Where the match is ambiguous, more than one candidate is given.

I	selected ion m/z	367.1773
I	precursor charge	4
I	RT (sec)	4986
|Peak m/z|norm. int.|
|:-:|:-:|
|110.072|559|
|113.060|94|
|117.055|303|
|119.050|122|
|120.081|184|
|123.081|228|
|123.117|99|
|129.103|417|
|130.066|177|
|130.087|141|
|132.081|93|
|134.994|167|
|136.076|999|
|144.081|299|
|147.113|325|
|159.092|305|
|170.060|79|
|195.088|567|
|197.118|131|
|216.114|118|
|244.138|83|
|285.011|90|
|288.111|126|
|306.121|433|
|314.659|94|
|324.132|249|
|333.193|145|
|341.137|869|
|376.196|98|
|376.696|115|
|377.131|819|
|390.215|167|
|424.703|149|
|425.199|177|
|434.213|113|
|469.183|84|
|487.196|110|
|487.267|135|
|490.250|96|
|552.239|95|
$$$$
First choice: HGEYTDM(ox)LLGWK
Probability correct: 0.99
Monoisotopic mass: 1464.6708 Da
Bonds covered: 6 of 11
Order not shown by the fragments: H1-G2, T5-L9
Annotated peaks:
imm. Y: 136.076
b2: 195.088
imm. H: 110.072
b3-H2O: 306.121
y1-H2O: 129.103
y1: 147.113
imm. W: 159.092
b3: 324.132
y3: 390.215
y2: 333.193
y1-NH3: 130.087
b4: 487.196
y8 2+: 490.250
b4-H2O: 469.183

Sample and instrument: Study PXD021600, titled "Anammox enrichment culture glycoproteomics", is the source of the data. Species in the dataset: Candidatus Kuenenia stuttgartensis and Candidatus Brocadia sapporoensis. Conditions of this sample: material: enrichment culture biomass. Proteolysis: trypsin. Instrument used: Q Exactive. Fragmentation used: HCD.